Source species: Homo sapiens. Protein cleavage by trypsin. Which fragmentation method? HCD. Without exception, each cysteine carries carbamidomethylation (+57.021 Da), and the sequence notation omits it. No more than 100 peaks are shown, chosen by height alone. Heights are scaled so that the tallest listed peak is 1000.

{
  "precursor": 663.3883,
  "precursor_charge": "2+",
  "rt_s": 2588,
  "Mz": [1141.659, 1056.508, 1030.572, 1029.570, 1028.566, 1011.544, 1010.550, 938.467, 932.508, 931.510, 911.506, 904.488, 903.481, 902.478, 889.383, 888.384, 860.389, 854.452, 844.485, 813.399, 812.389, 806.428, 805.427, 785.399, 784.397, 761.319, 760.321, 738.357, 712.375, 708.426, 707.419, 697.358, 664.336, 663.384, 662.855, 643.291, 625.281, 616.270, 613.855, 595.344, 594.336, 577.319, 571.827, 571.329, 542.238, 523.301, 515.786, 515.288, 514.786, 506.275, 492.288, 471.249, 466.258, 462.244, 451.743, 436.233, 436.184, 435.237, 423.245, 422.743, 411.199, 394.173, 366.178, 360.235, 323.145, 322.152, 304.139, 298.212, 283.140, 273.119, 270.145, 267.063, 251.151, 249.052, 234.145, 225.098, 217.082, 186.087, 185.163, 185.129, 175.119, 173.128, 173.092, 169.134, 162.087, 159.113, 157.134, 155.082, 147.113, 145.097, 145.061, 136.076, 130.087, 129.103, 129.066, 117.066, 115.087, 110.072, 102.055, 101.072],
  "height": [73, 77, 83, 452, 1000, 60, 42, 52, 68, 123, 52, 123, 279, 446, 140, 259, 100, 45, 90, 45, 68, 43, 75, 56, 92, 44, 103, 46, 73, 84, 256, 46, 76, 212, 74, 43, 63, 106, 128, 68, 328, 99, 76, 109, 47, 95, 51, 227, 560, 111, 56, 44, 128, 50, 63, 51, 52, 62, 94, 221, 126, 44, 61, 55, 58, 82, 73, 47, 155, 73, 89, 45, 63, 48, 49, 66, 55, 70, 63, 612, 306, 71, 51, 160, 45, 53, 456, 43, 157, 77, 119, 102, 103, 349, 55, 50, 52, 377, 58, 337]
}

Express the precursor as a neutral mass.
Subtract 1.00728 from the m/z and multiply the result by 2: 1324.762 Da.

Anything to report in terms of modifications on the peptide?
The answer is no.

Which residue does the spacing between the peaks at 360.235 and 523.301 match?
The difference is 163.066, which corresponds to tyrosine (Y), residue mass 163.063.

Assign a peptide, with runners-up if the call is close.
AIIPSHLAYGKR
Assignment confidence: high, 99%

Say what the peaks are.
175.119  y1
360.235  y3
523.301  y4
594.336  y5
707.419  y6
844.485  y7
422.743  y7²⁺
931.510  y8
466.258  y8²⁺
1028.566  y9
514.786  y9²⁺
1141.659  y10
571.329  y10²⁺
185.129  b2
298.212  b3
506.275  y4-NH3
577.319  y5-NH3
1010.550  y9-H2O
1011.544  y9-NH3
157.134  a2
225.098  int. SH
251.151  int. HL
304.139  int. PSH-H2O
322.152  int. PSH
435.237  int. IPSH
110.072  imm H
136.076  imm Y
423.245  y7²⁺ M+1
515.288  y9²⁺ M+1
515.786  y9²⁺ M+2
571.827  y10²⁺ M+1
595.344  y5 M+1
708.426  y6 M+1
932.508  y8 M+1
1029.570  y9 M+1
1030.572  y9 M+2

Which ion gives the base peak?
The ion at m/z 1028.566 is y9, corresponding to the last 9 residues (PSHLAYGKR), charge 1+.

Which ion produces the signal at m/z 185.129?
For m/z 185.129, the assignment is b2: the first 2 residues (AI), charge 1+.